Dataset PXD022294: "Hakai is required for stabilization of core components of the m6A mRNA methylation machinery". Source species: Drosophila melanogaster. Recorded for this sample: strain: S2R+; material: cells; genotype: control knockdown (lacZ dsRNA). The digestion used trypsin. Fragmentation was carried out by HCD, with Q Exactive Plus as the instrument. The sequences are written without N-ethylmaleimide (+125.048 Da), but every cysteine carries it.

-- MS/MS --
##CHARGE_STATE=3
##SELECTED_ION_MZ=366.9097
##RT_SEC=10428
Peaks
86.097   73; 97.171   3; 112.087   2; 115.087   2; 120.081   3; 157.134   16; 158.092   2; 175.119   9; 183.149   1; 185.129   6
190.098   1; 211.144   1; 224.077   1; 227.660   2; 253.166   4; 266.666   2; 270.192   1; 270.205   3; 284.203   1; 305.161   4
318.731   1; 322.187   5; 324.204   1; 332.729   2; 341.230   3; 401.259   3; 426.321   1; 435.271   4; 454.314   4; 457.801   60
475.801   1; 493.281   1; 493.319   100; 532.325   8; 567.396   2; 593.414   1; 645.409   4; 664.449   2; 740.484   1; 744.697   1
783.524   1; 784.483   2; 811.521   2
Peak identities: y1 +R at 175.12, y2 +F at 322.19, y3 +I at 435.27, y4 +P at 532.33, y4++ at 266.67, y5 +L at 645.41, y6++ +R at 401.26, y7++ +L at 457.80, y8++ +A at 493.32, b2 +LA at 185.13, b4 +LR at 454.31, b4++ at 227.66, b5 +L at 567.40, b5++ at 284.20, b6 +P at 664.45, b6++ at 332.73, y1-NH3 at 158.09, y2-NH3 at 305.16, y6-NH3 at 784.48, a2 at 157.13, a4 at 426.32, LP-CO internal at 183.15, LP internal at 211.14, LR internal at 270.19, ALR internal at 341.23, Imm-L/I at 86.10, Imm-R-NH3 at 112.09, Imm-F at 120.08
Rank 1: LALRLPIFR [near certain, 99%]
Precursor mass error: -0.1 ppm
Matched intensity: 93%
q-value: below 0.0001
Protein: Dynein heavy chain, cytoplasmic (Dhc64C, P37276)
Protein's organism: Drosophila melanogaster